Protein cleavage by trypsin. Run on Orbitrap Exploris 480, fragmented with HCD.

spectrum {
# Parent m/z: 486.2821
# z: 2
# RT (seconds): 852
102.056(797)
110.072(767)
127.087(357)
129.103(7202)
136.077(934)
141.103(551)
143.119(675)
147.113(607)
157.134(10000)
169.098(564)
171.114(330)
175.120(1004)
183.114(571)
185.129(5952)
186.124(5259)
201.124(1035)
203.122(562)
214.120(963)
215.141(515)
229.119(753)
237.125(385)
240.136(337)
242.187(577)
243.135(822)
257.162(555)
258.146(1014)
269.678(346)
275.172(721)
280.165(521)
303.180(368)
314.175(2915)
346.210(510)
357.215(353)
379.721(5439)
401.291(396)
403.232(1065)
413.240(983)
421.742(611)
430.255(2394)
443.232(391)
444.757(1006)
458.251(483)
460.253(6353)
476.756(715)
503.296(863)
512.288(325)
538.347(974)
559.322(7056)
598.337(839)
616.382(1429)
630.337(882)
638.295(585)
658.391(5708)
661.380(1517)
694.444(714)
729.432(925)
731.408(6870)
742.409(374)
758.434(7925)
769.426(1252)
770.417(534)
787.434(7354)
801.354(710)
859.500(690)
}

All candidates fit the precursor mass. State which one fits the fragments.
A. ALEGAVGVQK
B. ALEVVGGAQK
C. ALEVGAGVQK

Answer: B
Matched b and y ions stand at 6 for A, 12 for B and 9 for C.

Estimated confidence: 99%
Peak identities: {"102.056": "Imm-E", "129.103": "y1-H2O", "147.113": "y1", "157.134": "a2", "185.129": "b2", "201.124": "int. EV-CO", "214.120": "int. VGG", "215.141": "int. LE-CO", "229.119": "int. EV", "243.135": "int. LE", "257.162": "y2-H2O", "258.146": "y2-NH3", "275.172": "y2", "280.165": "y6++", "314.175": "b3", "346.210": "y3", "403.232": "y4", "413.240": "b4", "460.253": "y5", "559.322": "y6", "658.391": "y7", "769.426": "y8-H2O", "787.434": "y8"}
Probable co-eluting peptide: LKDINITR/2 at m/z 486.80, with y1 175.120, b2 242.187, b3 357.215, y4 503.296, y5 616.382, y6 731.408, y7 859.500